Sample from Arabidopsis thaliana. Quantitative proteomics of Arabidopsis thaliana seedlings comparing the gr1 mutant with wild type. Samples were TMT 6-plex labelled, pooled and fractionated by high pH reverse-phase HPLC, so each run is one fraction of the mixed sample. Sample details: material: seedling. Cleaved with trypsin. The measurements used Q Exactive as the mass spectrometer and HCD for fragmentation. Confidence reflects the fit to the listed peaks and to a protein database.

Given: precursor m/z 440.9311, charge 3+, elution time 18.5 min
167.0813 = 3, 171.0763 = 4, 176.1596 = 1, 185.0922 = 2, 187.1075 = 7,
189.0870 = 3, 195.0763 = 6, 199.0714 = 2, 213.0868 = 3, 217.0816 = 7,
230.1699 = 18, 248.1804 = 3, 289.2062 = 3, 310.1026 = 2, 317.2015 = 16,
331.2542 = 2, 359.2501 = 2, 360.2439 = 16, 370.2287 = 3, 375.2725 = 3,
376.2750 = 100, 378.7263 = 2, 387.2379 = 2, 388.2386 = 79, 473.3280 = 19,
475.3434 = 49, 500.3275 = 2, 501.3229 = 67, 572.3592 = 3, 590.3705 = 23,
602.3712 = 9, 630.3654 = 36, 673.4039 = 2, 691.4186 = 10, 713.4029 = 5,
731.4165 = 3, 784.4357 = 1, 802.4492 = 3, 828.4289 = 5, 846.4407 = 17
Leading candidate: (tmt)-SAIETDVK(tmt)
Conf.: 99%
Formula: C52[13C]8H103N11[15N]2O19; Calculated monoisotopic mass: 1319.7702 Da; Precursor error: +0.9 ppm; Intensity explained: 92%; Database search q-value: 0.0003; Order not fixed by the main ion series: none
Identified fragments: 189.0870 internal TD-CO | 199.0714 internal TD-H2O | 217.0816 internal TD | 230.1699 cleaved tag | 289.2062 a1 | 317.2015 b1 | 359.2501 y1-NH3 | 360.2439 a2 | 370.2287 b2-H2O | 376.2750 y1 | 388.2386 b2 | 473.3280 a3 | 475.3434 y2 | 501.3229 b3 | 572.3592 y3-H2O | 590.3705 y3 | 602.3712 a4 | 630.3654 b4 | 673.4039 y4-H2O | 691.4186 y4 | 713.4029 b5-H2O | 731.4165 b5 | 802.4492 y5-H2O | 828.4289 b6-H2O | 846.4407 b6